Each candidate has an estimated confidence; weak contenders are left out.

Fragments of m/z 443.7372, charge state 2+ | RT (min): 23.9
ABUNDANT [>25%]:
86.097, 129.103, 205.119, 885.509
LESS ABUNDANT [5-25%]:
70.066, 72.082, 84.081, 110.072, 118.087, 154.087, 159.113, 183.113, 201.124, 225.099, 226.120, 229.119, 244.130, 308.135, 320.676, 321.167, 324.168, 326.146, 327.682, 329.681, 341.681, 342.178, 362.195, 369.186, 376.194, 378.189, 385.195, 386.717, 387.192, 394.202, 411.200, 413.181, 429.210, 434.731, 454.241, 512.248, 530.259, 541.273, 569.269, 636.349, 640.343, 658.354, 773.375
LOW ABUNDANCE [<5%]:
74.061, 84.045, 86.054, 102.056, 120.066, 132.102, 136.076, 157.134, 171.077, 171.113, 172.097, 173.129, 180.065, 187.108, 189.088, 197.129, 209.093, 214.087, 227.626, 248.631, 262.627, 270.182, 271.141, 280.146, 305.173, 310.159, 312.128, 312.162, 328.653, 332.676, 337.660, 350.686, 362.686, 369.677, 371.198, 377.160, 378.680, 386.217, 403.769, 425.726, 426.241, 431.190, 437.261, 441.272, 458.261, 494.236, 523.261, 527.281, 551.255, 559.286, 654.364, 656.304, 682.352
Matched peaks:
immonium V 72.082
immonium T 74.061
immonium K-NH3 84.081
immonium L/I 86.097
immonium H 110.072
y1 118.087
internal-TS-H2O 171.077
y2-H2O 187.108
internal-TS 189.088
a2 201.124
y2 205.119
internal-SH 225.099
b2 229.119
internal-DK 244.130
internal-TSH-H2O 308.135
y6-H2O 2+ 320.676
y6-NH3 2+ 321.167
y3-H2O 324.168
internal-TSH 326.146
y6 2+ 329.681
b6-H2O 2+ 332.676
b6 2+ 341.681
y3 342.178
b7-H2O 2+ 376.194
y7-H2O 2+ 378.189
y7-NH3 2+ 378.680
b7 2+ 385.195
y7 2+ 387.192
y4-H2O 411.200
internal-TSHS 413.181
y4 429.210
parent-H2O 2+ 434.731
internal-KTSH 454.241
b4 458.261
y5-H2O 512.248
b5-H2O 527.281
y5 530.259
y6-H2O 640.343
y6 658.354
b6 682.352
y7 773.375
Peptide matches: {"LDKTSHSV": "99%"}
PTMs: none; Precursor mass error: +4.8 ppm; Intensity explained: 57%; From protein: General transcription factor 3C polypeptide 1 (GTF3C1, Q12789); Location: 1309-1316; Protein's organism: Homo sapiens; Neutral mass: 885.460 Da; Order taken from the database: none

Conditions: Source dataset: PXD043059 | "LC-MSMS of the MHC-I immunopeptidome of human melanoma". The analysed material came from Homo sapiens. The peptides under study were measured in the absence of a protease digestion step. Instrument = orbitrap.